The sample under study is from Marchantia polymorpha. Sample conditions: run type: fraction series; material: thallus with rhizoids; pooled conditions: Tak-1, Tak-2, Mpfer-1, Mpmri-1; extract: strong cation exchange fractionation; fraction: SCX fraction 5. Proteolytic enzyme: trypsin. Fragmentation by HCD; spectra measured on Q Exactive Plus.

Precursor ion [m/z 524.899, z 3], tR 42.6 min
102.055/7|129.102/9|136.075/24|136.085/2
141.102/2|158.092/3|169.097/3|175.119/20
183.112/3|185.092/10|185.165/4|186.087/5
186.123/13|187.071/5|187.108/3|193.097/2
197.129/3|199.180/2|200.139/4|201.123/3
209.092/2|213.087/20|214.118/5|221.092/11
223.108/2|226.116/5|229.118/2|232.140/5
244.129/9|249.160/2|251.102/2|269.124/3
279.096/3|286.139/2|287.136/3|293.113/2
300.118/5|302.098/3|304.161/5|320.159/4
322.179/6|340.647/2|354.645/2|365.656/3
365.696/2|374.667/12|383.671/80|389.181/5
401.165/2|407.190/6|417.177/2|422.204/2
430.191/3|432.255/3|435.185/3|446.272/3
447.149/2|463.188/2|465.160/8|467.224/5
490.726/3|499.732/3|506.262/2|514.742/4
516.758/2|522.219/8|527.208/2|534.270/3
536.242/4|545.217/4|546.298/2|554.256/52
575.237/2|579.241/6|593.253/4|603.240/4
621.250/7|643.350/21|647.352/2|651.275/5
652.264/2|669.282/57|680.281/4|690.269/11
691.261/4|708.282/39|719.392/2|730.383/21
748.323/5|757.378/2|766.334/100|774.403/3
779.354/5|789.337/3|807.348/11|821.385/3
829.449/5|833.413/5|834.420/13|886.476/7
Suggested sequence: DKYDGEVPDSYER
Estimated probability: 0.99
PTMs: none
Formula: C67H97N17O27
Calculated monoisotopic mass: 1571.6740 Da
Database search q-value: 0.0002
Fragment matches: y1 at 175.119; y2 at 304.161; y3 at 467.224; y4 at 554.256; y5 at 669.282; y6 at 766.334; y6(2+) at 383.671; b2 at 244.129; b3 at 407.190; b4 at 522.219; b5 at 579.241; b6 at 708.282; b6(2+) at 354.645; b7 at 807.348; y1-NH3 at 158.092; y2-NH3 at 287.136; y4-H2O at 536.242; y5-H2O at 651.275; y6-H2O at 748.323; y6-H2O(2+) at 374.667; y10-NH3(2+) at 575.237; b2-H2O at 226.116; b3-H2O at 389.181; b6-H2O at 690.269; b6-NH3 at 691.261; b7-H2O at 789.337; b10-NH3(2+) at 545.217; a7 at 779.354; int. PD-CO at 185.092; int. GE at 187.071; int. VP at 197.129; int. EV-CO at 201.123; int. PD at 213.087; int. SY-CO at 223.108; int. EV at 229.118; int. SY at 251.102; int. YD at 279.096; int. GEV at 286.139; int. YE at 293.113; int. PDS at 300.118; int. DGE at 302.098; int. DGEV at 401.165; int. YDGE at 465.160; imm E at 102.055; imm Y at 136.075